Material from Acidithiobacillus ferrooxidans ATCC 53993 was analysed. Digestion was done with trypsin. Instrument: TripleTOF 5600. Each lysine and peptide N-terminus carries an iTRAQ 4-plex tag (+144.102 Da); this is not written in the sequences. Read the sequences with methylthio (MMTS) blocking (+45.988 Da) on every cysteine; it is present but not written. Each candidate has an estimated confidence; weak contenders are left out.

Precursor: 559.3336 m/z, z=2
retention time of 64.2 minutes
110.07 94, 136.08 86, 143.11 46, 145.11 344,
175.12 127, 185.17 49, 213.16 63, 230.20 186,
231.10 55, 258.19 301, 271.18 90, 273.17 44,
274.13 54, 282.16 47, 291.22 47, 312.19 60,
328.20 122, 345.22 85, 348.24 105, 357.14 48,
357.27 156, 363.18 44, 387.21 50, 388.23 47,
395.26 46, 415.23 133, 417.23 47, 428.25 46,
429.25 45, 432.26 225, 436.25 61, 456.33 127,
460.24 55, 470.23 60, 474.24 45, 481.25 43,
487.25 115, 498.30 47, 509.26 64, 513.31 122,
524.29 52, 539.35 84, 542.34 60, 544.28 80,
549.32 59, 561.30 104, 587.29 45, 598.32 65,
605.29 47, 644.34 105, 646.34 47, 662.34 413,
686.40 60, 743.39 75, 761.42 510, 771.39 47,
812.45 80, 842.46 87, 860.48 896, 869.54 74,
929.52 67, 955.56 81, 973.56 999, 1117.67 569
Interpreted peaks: [(175.12, "y1 +R"), (432.26, "y4 +SGI"), (561.30, "y5 +E"), (662.34, "y6 +T"), (761.42, "y7 +V"), (860.48, "y8 +V"), (258.19, "b1 +I"), (357.27, "b2 +V"), (456.33, "b3 +V"), (271.18, "y2-NH3"), (328.20, "y3-NH3"), (415.23, "y4-NH3"), (544.28, "y5-NH3"), (644.34, "y6-H2O"), (743.39, "y7-H2O"), (842.46, "y8-H2O"), (812.45, "b7-H2O"), (230.20, "a1"), (1117.67, "p")]
Leading candidate: IVVTESGIR
Reliability: 0.99
Modifications: only the fixed ones
Molecular formula: C46[13C]3H88N13[15N]O15
Precursor error: -8.8 ppm
Explained intensity: 53%
Bond coverage: 6 of 8
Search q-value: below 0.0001
From protein: Indole-3-glycerol phosphate synthase (trpC, B5ERI2)
Residues: 217-225
Protein's organism: Acidithiobacillus ferrooxidans
Observed mass: 1116.653 Da
Stretches of unproven order: S6-I8